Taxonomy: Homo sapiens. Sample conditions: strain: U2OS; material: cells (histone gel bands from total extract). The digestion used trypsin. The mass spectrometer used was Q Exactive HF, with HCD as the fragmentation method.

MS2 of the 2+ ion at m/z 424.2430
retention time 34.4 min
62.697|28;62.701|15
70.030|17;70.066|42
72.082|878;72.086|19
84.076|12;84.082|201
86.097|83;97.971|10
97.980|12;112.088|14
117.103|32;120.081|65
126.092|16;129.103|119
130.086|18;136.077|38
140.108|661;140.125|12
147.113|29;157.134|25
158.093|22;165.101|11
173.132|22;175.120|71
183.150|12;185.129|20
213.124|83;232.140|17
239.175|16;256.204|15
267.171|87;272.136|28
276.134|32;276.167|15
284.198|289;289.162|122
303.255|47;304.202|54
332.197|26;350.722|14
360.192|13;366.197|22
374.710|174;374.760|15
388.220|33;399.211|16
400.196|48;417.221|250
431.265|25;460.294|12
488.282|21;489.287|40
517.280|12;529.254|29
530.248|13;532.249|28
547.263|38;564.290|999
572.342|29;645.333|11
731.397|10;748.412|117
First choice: VK(+56.03)FQGGR - strong, 90%
PTMs: propionylation on K2
Precursor mass error: +0.3 ppm
Share of listed intensity explained: 64%
Bond coverage: 6 of 6
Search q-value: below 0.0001
Protein: U6 snRNA-associated Sm-like protein LSm7 (LSM7, Q9UK45)
Stretches of unproven order: none
Peaks accounted for: y1 (175.120), y2 (232.140), y3 (289.162), y4 (417.221), y5 (564.290), y6 (748.412), y6²⁺ (374.710), b2 (284.198), b3 (431.265), y1-NH3 (158.093), y3-NH3 (272.136), y4-H2O (399.211), y4-NH3 (400.196), y5-NH3 (547.263), y6-NH3²⁺ (366.197), b2-NH3 (267.171), a2 (256.204), FQ internal (276.134), K(+56.03)F-CO internal (304.202), K(+56.03)F internal (332.197), K(+56.03)FQG internal (517.280), imm(V) (72.082), imm(R-NH3) (112.088), imm(F) (120.081)